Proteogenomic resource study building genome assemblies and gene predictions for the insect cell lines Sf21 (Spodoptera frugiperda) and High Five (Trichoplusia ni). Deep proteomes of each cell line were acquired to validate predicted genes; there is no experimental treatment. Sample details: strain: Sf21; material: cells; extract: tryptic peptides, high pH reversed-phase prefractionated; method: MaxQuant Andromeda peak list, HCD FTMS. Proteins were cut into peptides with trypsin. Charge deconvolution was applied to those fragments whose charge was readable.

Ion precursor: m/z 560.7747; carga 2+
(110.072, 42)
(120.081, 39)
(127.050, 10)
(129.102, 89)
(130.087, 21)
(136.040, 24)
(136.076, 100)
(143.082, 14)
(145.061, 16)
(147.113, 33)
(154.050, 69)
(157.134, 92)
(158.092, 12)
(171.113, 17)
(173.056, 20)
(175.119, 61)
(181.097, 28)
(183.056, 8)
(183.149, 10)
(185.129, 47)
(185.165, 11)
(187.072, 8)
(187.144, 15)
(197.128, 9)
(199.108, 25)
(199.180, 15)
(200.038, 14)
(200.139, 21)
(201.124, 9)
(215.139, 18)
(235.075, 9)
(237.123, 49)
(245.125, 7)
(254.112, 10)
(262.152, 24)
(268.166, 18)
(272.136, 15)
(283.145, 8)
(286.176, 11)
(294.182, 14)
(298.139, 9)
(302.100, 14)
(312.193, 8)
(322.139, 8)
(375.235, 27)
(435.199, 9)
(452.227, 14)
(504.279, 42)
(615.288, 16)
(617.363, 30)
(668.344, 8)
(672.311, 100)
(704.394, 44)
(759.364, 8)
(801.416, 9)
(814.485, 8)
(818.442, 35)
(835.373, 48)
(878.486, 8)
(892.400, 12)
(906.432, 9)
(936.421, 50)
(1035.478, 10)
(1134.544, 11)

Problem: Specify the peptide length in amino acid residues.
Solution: 9 residues long.

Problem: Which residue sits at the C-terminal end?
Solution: That is arginine (R).

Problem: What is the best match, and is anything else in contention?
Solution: ALTYGYYNR
Confidence: secure

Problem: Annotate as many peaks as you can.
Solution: 136.076: imm(Y) | 157.134: a2 | 158.092: y1-NH3 | 175.119: y1 | 185.129: b2 | 268.166: b3-H2O | 272.136: y2-NH3 | 286.176: b3 | 322.139: internal TYG | 435.199: y3-NH3 | 452.227: y3 | 615.288: y4 | 672.311: y5 | 835.373: y6 | 936.421: y7

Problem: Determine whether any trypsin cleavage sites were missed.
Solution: There are none.

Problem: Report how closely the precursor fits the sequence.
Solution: The theoretical m/z is 560.7747, which gives an error of -0.1 ppm.